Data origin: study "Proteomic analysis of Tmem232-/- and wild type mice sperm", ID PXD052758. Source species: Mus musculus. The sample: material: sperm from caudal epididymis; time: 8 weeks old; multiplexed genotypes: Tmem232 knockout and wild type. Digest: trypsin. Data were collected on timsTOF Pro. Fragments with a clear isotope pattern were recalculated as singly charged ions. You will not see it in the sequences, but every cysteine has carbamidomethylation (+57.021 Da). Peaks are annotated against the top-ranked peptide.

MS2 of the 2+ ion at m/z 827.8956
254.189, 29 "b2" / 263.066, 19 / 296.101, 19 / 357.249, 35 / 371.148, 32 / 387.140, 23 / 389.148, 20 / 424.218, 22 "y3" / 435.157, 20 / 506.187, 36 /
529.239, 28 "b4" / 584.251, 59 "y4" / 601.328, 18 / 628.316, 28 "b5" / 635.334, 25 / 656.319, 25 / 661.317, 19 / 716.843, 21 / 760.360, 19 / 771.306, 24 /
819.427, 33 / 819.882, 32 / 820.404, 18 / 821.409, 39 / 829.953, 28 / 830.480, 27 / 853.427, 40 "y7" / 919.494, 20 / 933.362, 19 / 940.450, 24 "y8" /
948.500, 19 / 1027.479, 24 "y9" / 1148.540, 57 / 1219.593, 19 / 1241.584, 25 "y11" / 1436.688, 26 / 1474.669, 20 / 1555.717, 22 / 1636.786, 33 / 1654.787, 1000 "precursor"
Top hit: (+26.02)-VKCDVSSGLVCYNK
Match confidence: very low, 30%